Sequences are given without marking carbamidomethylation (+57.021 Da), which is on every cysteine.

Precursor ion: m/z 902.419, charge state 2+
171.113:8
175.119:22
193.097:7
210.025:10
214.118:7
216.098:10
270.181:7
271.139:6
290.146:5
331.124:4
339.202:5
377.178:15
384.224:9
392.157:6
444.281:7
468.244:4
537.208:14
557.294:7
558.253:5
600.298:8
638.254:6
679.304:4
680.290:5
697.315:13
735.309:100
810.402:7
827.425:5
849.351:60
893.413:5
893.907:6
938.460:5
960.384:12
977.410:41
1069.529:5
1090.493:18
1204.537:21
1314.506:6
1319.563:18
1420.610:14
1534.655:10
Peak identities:
175.12	y1+ +R
290.15	y2+ +D
377.18	y3+ +S
537.21	y4+ +C
638.25	y5+ +T
735.31	y6+ +P
849.35	y7+ +N
977.41	y8+ +Q
1090.49	y9+ +L
1204.54	y10+ +N
1319.56	y11+ +D
1420.61	y12+ +T
1534.66	y13+ +N
171.11	b2+ +IG
270.18	b3+ +V
384.22	b4+ +N
600.30	b6+ +TD
827.43	b8+ +NL
1069.53	b10+ +QN
960.38	y8-NH3+
468.24	b5-NH3+
697.32	b7-NH3+
810.40	b8-NH3+
938.46	b9-NH3+
893.41	precursor-H2O++
893.91	precursor-NH3++
214.12	int. VN
216.10	int. NT
271.14	int. GVN
331.12	int. NTD
Plausible peptides:
1) IGVNTDNLQNPTCSDR, almost certain, 99%
Modifications: only the fixed ones
Chemical formula: C71H118N24O29S
Calculated mass: 1802.8217 Da
Cleavages seen: 14 of 15
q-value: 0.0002

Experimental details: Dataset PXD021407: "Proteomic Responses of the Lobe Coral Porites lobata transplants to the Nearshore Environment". The sample was prepared from Porites lobata. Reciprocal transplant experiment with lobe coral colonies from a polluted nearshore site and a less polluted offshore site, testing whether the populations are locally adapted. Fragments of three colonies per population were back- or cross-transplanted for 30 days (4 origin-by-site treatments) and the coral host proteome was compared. Recorded for this sample: material: coral fragment; extract: host S9 post-mitochondrial protein fraction, tryptic digest. The digest was prepared with trypsin. MS instrument: Q Exactive | fragmentation: HCD.